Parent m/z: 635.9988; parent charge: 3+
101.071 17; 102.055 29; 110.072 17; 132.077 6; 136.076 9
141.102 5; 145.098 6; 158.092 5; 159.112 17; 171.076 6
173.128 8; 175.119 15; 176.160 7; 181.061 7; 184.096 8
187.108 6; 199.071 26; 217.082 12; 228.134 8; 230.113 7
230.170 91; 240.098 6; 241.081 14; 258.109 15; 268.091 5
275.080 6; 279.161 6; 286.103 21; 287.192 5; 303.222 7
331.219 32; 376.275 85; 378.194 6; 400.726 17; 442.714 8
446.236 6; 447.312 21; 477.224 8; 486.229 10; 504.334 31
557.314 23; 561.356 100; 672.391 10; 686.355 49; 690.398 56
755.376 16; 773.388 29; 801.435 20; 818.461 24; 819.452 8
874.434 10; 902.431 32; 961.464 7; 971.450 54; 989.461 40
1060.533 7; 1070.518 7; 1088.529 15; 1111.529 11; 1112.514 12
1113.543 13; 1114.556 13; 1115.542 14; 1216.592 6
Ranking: {"[+229.1629]-TPEESESVQEGGAK[+229.1629]": "99%"}
Modifications: a TMT 6/10/11-plex tag on the N-terminus and a TMT 6/10/11-plex tag on K14
Chemical formula: C74[13C]8H134N18[15N]2O31
Theoretical neutral mass: 1904.9733 Da
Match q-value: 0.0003
From protein: N-acetylglucosamine-1-phosphotransferase subunit gamma (GNPTG, A0A8C0NK09)
Position in protein: 233-246
Taxon: Canis lupus
Stretches of unproven order: P2-E3
Fragment matches: 101.071 immonium Q | 102.055 immonium E | 159.112 SV-28 internal | 187.108 SV internal | 199.071 ES-18 internal | 217.082 ES internal | 228.134 VQ internal | 230.113 QE-28 internal | 230.170 cleaved tag | 240.098 QE-18 internal | 258.109 QE internal | 303.222 a1 | 331.219 b1 | 376.275 y1 | 400.726 y6-18^2 | 447.312 y2 | 504.334 y3 | 557.314 b3 | 561.356 y4 | 672.391 y5-18 | 686.355 b4 | 690.398 y5 | 755.376 b5-18 | 773.388 b5 | 801.435 y6-17 | 818.461 y6 | 874.434 a6 | 902.431 b6 | 961.464 a7 | 971.450 b7-18 | 989.461 b7 | 1060.533 a8 | 1070.518 b8-18 | 1088.529 b8 | 1216.592 b9

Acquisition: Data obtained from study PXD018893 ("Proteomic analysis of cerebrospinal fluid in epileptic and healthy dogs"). Organism: Canis lupus familiaris. Conditions of this sample: material: cerebrospinal fluid. Proteolysis was carried out with trypsin. The experiment used Q Exactive Plus as its mass spectrometer.